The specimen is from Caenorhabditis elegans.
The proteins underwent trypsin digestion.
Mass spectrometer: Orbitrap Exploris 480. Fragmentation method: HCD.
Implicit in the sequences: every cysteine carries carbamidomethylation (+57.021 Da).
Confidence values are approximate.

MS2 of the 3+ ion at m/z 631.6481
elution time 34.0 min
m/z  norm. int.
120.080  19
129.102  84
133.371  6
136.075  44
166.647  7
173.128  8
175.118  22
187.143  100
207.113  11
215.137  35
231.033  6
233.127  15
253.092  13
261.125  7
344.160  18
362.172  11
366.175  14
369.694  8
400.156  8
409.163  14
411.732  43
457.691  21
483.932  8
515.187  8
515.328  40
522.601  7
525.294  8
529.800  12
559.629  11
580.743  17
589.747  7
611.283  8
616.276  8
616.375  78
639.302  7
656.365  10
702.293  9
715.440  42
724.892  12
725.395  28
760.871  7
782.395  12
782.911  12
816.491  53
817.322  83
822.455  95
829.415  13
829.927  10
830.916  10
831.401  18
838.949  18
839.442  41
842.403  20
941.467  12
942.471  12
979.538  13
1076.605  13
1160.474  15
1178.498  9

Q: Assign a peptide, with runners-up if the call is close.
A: RPSSNCDPYTVTGALVR (almost certain)

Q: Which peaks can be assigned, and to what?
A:
immonium Y	136.075
y1	175.118
int. PYT-H2O	344.160
int. PYT	362.172
b7-H2O²⁺	400.156
b7²⁺	409.163
b8²⁺	457.691
y5	515.328
y10-H2O²⁺	529.800
b10-H2O²⁺	580.743
b10²⁺	589.747
y6	616.375
b6	702.293
y7	715.440
y8	816.491
b7	817.322
y10	1076.605
b10-H2O	1160.474

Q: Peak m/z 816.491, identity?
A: m/z 816.491 is y8: the last 8 residues (TVTGALVR), charge 1+.

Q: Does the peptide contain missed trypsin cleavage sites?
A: Zero missed sites.

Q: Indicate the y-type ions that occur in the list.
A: y1, y5, y6, y7, y8 and y10.

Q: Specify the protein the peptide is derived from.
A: Glutamine synthetase (gln-3, Q9U307), residues 346 to 362.